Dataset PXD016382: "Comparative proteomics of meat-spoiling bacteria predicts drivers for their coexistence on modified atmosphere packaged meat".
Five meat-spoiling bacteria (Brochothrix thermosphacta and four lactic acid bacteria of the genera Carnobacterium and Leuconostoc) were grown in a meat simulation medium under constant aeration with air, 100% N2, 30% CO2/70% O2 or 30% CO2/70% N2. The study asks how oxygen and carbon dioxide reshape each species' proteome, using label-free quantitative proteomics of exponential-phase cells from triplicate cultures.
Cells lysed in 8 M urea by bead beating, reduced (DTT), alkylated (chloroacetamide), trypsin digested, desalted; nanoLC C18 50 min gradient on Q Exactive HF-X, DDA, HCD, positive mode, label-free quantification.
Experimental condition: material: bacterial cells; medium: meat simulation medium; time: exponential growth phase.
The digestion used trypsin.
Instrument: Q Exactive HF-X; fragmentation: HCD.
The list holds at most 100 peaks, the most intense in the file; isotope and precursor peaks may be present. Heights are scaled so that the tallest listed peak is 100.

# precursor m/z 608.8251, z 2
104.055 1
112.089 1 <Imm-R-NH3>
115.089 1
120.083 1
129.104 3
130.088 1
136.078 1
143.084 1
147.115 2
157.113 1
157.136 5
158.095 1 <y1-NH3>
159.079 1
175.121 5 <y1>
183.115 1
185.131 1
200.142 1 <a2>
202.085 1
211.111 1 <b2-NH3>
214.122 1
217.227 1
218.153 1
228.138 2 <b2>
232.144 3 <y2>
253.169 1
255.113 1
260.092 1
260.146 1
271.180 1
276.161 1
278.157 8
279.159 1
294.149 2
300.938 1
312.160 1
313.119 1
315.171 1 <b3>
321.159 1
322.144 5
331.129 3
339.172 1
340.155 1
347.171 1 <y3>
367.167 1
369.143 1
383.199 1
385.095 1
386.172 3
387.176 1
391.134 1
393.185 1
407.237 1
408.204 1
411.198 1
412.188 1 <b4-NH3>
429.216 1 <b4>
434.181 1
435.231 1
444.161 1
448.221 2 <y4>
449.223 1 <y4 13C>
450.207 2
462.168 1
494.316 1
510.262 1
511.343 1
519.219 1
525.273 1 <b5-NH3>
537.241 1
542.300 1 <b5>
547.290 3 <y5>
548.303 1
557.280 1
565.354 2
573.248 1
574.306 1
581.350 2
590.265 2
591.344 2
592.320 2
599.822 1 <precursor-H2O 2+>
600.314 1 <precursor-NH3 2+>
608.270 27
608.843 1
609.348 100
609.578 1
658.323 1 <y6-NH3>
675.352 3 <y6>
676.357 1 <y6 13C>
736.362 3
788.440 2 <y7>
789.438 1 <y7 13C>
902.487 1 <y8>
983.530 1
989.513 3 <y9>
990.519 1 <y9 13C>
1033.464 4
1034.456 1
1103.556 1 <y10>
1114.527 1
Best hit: LNSNLQVTDGR
Match probability: 99%
Elemental formula: C49H85N17O19 | Calculated monoisotopic mass: 1215.6208 Da | Share of listed intensity explained: 14% | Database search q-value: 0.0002